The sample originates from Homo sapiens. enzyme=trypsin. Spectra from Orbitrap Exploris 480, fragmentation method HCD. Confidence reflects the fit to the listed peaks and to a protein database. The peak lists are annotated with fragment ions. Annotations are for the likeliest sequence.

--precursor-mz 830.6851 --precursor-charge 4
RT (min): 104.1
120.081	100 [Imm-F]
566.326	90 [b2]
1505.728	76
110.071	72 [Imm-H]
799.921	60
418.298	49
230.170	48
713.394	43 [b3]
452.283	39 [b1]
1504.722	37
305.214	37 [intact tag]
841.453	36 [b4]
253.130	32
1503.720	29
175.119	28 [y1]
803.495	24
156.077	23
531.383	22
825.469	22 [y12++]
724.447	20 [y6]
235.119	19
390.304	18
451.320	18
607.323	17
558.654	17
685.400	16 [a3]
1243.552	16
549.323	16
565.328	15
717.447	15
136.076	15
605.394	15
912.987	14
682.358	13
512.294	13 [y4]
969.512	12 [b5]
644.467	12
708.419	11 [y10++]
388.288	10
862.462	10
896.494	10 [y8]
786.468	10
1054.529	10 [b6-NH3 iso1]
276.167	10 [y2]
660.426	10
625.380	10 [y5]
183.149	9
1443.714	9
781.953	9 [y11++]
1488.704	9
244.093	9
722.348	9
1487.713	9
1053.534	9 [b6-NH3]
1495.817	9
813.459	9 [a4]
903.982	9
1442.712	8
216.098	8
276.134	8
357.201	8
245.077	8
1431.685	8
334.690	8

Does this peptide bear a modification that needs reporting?
Yes, the following: a TMTpro tag on the N-terminus and a TMTpro tag on K15.

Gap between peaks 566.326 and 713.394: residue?
The separation is 147.068, consistent with phenylalanine (F) at residue mass 147.068.

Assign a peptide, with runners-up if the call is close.
[+304.2071]-FNFQQTNEDELSFSK[+304.2071]GDVIHVTR 99%

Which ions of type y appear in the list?
y1, y2, y4, y5, y6, y8, y10, y11 and y12.

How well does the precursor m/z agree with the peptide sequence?
The calculated m/z is 830.6855, so the error is -0.5 ppm.

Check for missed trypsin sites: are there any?
After K15; 1 in total.

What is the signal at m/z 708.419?
Ion: y10++. m/z: 708.419. Corresponds to the last 10 residues (SKGDVIHVTR), charge 2+.